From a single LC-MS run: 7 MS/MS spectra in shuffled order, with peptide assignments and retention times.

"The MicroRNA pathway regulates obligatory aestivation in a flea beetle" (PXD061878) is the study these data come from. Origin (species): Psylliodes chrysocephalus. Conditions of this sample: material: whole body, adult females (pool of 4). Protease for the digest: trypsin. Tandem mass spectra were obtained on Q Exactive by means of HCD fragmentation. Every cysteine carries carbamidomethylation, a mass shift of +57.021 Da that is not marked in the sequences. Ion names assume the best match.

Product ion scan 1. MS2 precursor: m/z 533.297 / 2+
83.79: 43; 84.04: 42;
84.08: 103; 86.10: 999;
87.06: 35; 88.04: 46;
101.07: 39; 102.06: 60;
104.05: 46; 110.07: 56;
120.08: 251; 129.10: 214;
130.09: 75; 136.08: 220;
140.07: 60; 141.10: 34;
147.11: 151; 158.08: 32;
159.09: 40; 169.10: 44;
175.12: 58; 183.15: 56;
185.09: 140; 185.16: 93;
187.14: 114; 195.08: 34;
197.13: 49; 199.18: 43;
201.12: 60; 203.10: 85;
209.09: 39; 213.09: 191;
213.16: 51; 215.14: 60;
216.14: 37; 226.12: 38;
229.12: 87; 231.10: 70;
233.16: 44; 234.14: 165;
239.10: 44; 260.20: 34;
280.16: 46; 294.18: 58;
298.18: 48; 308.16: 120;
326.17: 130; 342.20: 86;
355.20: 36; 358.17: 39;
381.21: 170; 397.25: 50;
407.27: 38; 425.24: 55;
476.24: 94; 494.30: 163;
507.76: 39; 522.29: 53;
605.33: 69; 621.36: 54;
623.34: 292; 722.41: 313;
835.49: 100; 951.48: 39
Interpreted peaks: 84.04 [imm(E-H2O)], 84.08 [imm(K-NH3)], 86.10 [imm(L/I)], 102.06 [a1], 120.08 [imm(F)], 129.10 [y1-H2O], 130.09 [y1-NH3], 147.11 [y1], 185.16 [internal IV-CO], 187.14 [internal TI-CO], 197.13 [internal TI-H2O], 201.12 [internal VE-CO], 203.10 [a2], 213.09 [b2-H2O], 213.16 [internal IV], 215.14 [internal TI], 216.14 [y2-H2O], 229.12 [internal VE], 231.10 [b2], 234.14 [y2], 326.17 [b3-H2O], 342.20 [internal IVE], 381.21 [y3], 425.24 [b4-H2O], 494.30 [y4], 605.33 [y5-H2O], 623.34 [y5], 722.41 [y6], 835.49 [y7]
Possible sequences:
1. ETIVELFSK (high, 99%)
RT (min): 55.7

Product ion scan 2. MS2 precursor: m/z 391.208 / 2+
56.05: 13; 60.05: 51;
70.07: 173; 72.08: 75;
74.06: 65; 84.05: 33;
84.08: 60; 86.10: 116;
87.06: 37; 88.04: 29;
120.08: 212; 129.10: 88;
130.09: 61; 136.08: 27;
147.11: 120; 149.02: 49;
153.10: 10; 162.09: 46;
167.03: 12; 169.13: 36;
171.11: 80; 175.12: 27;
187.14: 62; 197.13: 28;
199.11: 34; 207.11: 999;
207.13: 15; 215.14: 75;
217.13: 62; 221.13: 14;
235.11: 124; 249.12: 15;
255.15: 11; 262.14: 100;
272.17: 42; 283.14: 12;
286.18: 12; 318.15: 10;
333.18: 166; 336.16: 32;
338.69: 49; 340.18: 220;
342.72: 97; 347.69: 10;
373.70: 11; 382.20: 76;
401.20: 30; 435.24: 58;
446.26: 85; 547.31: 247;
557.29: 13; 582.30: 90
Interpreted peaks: 60.05 [a1], 74.06 [imm(T)], 84.08 [imm(K-NH3)], 86.10 [imm(L/I)], 88.04 [imm(D)], 120.08 [imm(F)], 129.10 [y1-H2O], 130.09 [y1-NH3], 147.11 [y1], 187.14 [internal TL-CO], 197.13 [internal TL-H2O], 207.11 [a2], 215.14 [internal TL], 221.13 [internal FT-CO], 235.11 [b2], 249.12 [internal FT], 262.14 [y2], 318.15 [b3-H2O], 333.18 [y3], 336.16 [b3], 338.69 [y6-H2O(2+)], 347.69 [y6(2+)], 382.20 [prec-H2O(2+)], 401.20 [internal TLAD], 446.26 [y4], 547.31 [y5]
Possible sequences:
1. SFTLADK (high, 99%)
RT (min): 22.2

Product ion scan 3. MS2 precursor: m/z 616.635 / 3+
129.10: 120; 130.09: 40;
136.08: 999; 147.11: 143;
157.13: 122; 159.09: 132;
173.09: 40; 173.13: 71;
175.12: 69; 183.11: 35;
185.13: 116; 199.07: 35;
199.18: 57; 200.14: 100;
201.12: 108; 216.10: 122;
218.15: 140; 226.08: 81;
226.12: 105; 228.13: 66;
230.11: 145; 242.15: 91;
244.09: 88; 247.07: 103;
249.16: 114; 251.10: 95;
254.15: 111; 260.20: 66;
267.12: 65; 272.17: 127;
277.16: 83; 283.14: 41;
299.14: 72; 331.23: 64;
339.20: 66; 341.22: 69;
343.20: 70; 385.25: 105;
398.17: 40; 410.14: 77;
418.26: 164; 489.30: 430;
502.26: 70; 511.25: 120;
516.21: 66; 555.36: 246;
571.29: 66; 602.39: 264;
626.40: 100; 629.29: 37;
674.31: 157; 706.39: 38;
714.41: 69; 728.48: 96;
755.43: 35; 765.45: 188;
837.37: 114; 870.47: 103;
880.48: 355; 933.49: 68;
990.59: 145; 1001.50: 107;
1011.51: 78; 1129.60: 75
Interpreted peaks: 129.10 [y1-H2O], 130.09 [y1-NH3], 136.08 [imm(Y)], 147.11 [y1], 157.13 [internal LA-CO], 185.13 [internal LA], 200.14 [y2-H2O], 201.12 [y2-NH3], 218.15 [y2], 226.12 [internal PQ], 242.15 [internal QL], 247.07 [internal MD], 249.16 [internal LY-CO], 277.16 [internal LY], 283.14 [internal GPQ], 331.23 [y3], 339.20 [internal PQL], 343.20 [internal ASIA], 398.17 [b4], 410.14 [internal YMD], 418.26 [y4], 489.30 [y5], 511.25 [b5], 602.39 [y6], 674.31 [b6], 765.45 [y7], 837.37 [b7], 880.48 [y8], 1011.51 [y9]
Possible sequences:
1. DGPQLYYMDYLASIAK (high, 99%)
RT (min): 81.5

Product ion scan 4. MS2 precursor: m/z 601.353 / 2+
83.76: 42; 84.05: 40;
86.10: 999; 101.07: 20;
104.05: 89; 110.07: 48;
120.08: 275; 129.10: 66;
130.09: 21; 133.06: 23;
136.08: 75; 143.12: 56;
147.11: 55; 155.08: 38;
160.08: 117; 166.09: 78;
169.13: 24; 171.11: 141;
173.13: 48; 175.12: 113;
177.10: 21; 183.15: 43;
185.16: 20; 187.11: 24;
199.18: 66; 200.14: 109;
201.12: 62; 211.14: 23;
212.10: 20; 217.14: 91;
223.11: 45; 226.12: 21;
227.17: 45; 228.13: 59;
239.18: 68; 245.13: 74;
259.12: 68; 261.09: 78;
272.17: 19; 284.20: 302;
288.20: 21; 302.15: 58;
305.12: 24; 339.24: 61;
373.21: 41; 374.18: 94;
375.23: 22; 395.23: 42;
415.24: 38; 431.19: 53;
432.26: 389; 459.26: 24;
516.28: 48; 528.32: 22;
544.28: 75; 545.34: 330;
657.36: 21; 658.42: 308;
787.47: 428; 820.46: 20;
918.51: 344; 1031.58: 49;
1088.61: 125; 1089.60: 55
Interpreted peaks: 84.05 [imm(E-H2O)], 86.10 [imm(L/I)], 104.05 [imm(M)], 143.12 [a2], 171.11 [b2], 173.13 [internal SL-CO], 175.12 [y1], 199.18 [internal IL-CO], 201.12 [internal SL], 217.14 [internal LM-CO], 227.17 [internal IL], 245.13 [internal LM], 261.09 [internal ME], 284.20 [b3], 288.20 [y2], 302.15 [internal GLM], 374.18 [internal LME], 375.23 [y3], 415.24 [b4], 431.19 [internal GLME], 432.26 [y4], 516.28 [a5], 544.28 [b5], 545.34 [y5], 657.36 [b6], 658.42 [y6], 787.47 [y7], 918.51 [y8], 1031.58 [y9], 1088.61 [y10]
Possible sequences:
1. LGLMEILGSLR (high, 99%)
RT (min): 79.7

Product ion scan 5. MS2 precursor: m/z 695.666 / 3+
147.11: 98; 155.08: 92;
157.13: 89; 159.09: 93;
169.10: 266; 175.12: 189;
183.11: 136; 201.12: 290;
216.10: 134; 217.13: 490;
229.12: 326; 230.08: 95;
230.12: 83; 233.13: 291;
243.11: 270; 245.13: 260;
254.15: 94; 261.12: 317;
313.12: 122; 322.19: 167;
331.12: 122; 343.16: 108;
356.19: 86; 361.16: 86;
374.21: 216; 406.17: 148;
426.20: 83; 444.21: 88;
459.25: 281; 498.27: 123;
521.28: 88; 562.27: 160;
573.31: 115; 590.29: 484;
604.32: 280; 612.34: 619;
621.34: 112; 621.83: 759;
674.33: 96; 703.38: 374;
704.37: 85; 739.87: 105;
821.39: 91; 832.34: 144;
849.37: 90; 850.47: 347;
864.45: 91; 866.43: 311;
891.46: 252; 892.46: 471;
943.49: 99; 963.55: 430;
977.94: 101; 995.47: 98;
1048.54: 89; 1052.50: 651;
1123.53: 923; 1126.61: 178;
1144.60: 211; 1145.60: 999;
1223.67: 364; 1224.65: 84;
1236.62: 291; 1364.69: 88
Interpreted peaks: 175.12 [y1], 201.12 [a2], 229.12 [b2], 313.12 [internal DNT-H2O], 322.19 [y2], 331.12 [internal DNT], 343.16 [b3], 356.19 [internal NQI], 406.17 [internal YNQ], 426.20 [b4-H2O], 444.21 [b4], 459.25 [y3], 562.27 [y9(2+)], 590.29 [y4], 674.33 [y11-NH3(2+)], 703.38 [y5], 739.87 [y12(2+)], 821.39 [y13(2+)], 832.34 [b7-NH3], 849.37 [b7], 866.43 [y6], 977.94 [y16-NH3(2+)], 995.47 [y7], 1052.50 [y8], 1123.53 [y9], 1236.62 [y10], 1364.69 [y11]
Possible sequences:
1. IDNTYNQIAGEYIMHFR (high, 99%)
RT (min): 59.4

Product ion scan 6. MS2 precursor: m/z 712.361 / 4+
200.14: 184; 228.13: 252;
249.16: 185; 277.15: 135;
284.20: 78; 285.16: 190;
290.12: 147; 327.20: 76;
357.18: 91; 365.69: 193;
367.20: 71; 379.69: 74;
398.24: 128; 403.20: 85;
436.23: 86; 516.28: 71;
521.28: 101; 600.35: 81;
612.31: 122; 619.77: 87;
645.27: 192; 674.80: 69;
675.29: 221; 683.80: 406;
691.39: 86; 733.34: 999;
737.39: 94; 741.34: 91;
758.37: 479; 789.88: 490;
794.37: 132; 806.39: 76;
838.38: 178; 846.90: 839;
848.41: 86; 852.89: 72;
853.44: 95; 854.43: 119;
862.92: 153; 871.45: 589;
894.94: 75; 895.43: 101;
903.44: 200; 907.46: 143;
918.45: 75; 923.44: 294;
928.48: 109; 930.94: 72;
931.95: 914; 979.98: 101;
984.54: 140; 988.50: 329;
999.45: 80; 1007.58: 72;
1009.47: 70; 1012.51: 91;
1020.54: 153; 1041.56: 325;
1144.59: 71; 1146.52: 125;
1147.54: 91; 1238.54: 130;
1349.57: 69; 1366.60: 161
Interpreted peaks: 200.14 [internal LN-CO], 228.13 [internal LN], 284.20 [internal LLG], 285.16 [internal GLN], 327.20 [internal NLV], 357.18 [internal NEL], 367.20 [y3], 379.69 [b7(2+)], 398.24 [internal LGLN], 436.23 [b8(2+)], 521.28 [b10(2+)], 619.77 [y10(2+)], 674.80 [y11-H2O(2+)], 675.29 [y11-NH3(2+)], 683.80 [y11(2+)], 691.39 [b13(2+)], 733.34 [y12(2+)], 741.34 [b7-NH3], 758.37 [b7], 789.88 [y13(2+)], 838.38 [y14-NH3(2+)], 846.90 [y14(2+)], 853.44 [b8-H2O], 854.43 [b8-NH3], 871.45 [b8], 894.94 [y15-NH3(2+)], 903.44 [y15(2+)], 923.44 [y16-NH3(2+)], 931.95 [y16(2+)], 979.98 [y17-NH3(2+)], 984.54 [b9], 988.50 [y17(2+)], 1009.47 [y8], 1041.56 [b10], 1238.54 [y10], 1349.57 [y11-NH3], 1366.60 [y11]
Possible sequences:
1. GDTKNELLLGLNLVQNDEERNNGYK (high, 99%)
RT (min): 52.3

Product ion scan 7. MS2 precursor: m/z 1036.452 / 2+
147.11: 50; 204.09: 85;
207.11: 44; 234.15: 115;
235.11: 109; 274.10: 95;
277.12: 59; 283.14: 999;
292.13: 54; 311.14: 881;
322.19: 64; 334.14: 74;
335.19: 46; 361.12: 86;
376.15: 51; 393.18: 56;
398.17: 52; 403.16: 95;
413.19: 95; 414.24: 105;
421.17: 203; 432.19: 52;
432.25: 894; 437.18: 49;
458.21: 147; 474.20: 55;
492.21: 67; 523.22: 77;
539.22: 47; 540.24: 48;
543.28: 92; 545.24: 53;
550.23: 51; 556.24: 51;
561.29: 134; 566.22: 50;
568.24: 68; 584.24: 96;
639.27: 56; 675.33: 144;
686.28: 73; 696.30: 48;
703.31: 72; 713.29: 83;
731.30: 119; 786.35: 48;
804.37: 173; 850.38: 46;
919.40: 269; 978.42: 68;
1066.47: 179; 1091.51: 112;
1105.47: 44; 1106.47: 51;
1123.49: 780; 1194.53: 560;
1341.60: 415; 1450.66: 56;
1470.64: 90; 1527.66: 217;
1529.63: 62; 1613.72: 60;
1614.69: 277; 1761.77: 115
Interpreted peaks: 147.11 [y1], 207.11 [internal FS-CO], 234.15 [y2], 235.11 [internal FS], 274.10 [internal SGE], 277.12 [internal EF], 283.14 [a2], 292.13 [internal FSG], 311.14 [b2], 334.14 [internal GEF], 335.19 [y3], 398.17 [internal YFS], 414.24 [y4-H2O], 421.17 [internal FSGE], 432.25 [y4], 458.21 [b3], 543.28 [y5-H2O], 545.24 [b4], 561.29 [y5], 675.33 [y6], 713.29 [b6-H2O], 731.30 [b6], 804.37 [y7], 919.40 [y8], 1066.47 [y9], 1106.47 [y10-NH3], 1123.49 [y10], 1194.53 [y11], 1341.60 [y12], 1470.64 [y13], 1527.66 [y14], 1614.69 [y15], 1761.77 [y16]
Possible sequences:
1. FYFSGEFAGFDENEPTSK (high, 99%)
RT (min): 64.0